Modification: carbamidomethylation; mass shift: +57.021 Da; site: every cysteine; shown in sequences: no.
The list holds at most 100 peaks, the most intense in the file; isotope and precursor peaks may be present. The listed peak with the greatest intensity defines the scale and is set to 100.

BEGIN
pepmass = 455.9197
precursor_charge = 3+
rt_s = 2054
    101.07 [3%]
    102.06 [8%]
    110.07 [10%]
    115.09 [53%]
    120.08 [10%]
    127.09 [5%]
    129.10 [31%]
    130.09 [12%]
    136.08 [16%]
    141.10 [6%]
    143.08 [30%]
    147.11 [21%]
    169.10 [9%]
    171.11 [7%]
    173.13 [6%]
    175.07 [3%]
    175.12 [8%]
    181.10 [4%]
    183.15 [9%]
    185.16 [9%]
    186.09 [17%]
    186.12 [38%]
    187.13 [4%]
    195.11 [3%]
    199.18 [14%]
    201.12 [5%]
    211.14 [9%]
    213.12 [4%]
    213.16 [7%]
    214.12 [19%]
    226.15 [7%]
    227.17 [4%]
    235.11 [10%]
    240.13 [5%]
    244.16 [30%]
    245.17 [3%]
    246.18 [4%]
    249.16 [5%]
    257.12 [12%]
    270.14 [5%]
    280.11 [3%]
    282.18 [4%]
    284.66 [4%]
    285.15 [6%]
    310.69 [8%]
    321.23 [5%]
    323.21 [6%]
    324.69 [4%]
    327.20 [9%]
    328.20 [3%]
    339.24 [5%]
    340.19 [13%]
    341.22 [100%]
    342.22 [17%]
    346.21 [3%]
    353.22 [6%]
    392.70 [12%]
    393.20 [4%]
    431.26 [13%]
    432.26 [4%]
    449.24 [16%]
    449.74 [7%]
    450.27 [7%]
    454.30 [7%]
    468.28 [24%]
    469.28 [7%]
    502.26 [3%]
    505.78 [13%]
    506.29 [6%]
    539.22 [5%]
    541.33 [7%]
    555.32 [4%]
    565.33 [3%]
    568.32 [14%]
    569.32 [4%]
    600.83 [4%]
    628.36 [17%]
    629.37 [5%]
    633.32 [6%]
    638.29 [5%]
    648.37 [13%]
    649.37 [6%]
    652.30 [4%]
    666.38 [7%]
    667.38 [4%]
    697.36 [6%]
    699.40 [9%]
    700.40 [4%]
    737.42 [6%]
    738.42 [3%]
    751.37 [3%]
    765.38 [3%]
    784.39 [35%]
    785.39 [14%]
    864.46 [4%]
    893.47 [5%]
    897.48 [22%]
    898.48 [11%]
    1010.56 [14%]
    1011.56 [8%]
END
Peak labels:
147.11 → y1+ +K
246.18 → y2+ +V
431.26 → y4+ +GQ
568.32 → y5+ +H
284.66 → y5++
697.36 → y6+ +E
784.39 → y7+ +S
392.70 → y7++
897.48 → y8+ +L
449.24 → y8++
1010.56 → y9+ +L
505.78 → y9++
555.32 → y10++ +V
143.08 → b2+ +AA
257.12 → b3+ +N
129.10 → y1-H2O+
130.09 → y1-NH3+
565.33 → b6-NH3+
115.09 → a2+
285.15 → internal ANV
327.20 → internal NVL
101.07 → Q immonium
102.06 → E immonium
110.07 → H immonium
393.20 → y7++ 13C
432.26 → y4+ 13C
449.74 → y8++ 13C
506.29 → y9++ 13C
569.32 → y5+ 13C
785.39 → y7+ 13C
898.48 → y8+ 13C
1011.56 → y9+ 13C
ID: AANVLLSEHGQVK (99%)
Mods: none
Chemical formula: C59H100N18O19
Theoretical neutral mass: 1364.7412 Da
Error: -2.9 ppm
Bonds covered: 10 of 12
Neutral mass: 1364.737 Da
Likely also present: KPLEPTASSLPPK, charge 3, m/z 455.60; its peaks: b2+ 226.15, y2+ 244.16, b3+ 339.24, y3+ 341.22, y4+ 454.30, b4+ 468.28, y5+ 541.33, y6+ 628.36, b6+ 666.38, y7+ 699.40, b7+ 737.42

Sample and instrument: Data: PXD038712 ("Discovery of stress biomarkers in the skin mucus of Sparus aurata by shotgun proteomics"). The sample under study is from Sparus aurata. Experimental condition: material: skin mucus; treatment: hypoxia. Digestion enzyme: trypsin. Analysis was carried out on Q Exactive.